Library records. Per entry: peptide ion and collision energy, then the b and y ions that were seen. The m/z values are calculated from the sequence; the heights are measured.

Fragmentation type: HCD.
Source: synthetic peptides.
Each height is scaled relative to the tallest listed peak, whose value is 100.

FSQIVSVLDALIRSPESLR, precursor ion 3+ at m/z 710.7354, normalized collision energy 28
175.119(2%) = y1
235.108(6%) = b2
363.166(16%) = b3
476.250(8%) = b4
571.338(9%) = y10^2
575.319(6%) = b5
628.852(7%) = y11^2
685.394(15%) = y12^2
688.362(2%) = y6
734.928(14%) = y13^2
778.444(79%) = y14^2
827.978(100%) = y15^2
884.520(64%) = y16^2
948.549(13%) = y17^2
992.065(9%) = y18^2

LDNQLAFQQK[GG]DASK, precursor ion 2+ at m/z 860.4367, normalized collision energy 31
147.113(8%) = y1
229.118(16%) = b2
234.145(17%) = y2
305.182(9%) = y3
343.161(21%) = b3
420.209(22%) = y4
471.220(44%) = b4
584.304(14%) = b5
655.341(9%) = b6
662.347(24%) = y5
746.381(5%) = y12^2
790.405(22%) = y6
802.409(4%) = b7
803.895(7%) = y13^2
918.464(28%) = y7
1065.532(72%) = y8
1136.569(100%) = y9
1249.654(33%) = y10

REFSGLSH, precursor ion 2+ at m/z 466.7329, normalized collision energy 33
156.077(100%) = y1
243.109(30%) = y2
286.151(2%) = b2
413.214(1%) = y4
433.219(2%) = b3
520.251(2%) = b4
577.273(24%) = b5
647.315(2%) = y6
690.357(23%) = b6
777.389(36%) = b7

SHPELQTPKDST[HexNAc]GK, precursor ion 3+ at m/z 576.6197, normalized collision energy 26
225.098(100%) = b2
226.100(8%) = b4^2
468.238(3%) = y7^2
508.261(2%) = y3
564.278(3%) = b5
567.283(7%) = b10^2
639.333(1%) = y10^2
692.336(3%) = b6
703.854(1%) = y11^2
752.380(93%) = y12^2
793.384(2%) = b7
935.468(1%) = y7

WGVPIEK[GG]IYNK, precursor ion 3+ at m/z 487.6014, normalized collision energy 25
147.113(15%) = y1
244.108(29%) = b2
261.156(26%) = y2
269.155(2%) = y4^2
343.176(20%) = b3
390.224(20%) = y5^2
424.219(49%) = y3
440.229(12%) = b4
454.745(15%) = y6^2
462.751(5%) = b7^2
537.303(39%) = y4
553.313(15%) = b5
559.814(100%) = y8^2
609.348(13%) = y9^2
637.859(9%) = y10^2
682.356(9%) = b6
779.441(27%) = y5
908.484(28%) = y6
924.494(4%) = b7
1021.568(4%) = y7
1037.578(3%) = b8
1118.620(5%) = y8

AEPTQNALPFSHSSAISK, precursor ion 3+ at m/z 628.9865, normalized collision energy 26
201.087(36%) = b2
234.145(7%) = y2
530.775(36%) = y10^2
587.317(11%) = y11^2
592.330(7%) = y6
622.835(7%) = y12^2
679.857(14%) = y13^2
743.886(18%) = y14^2
794.410(21%) = y15^2
816.421(14%) = y8
842.936(100%) = y16^2
1060.542(36%) = y10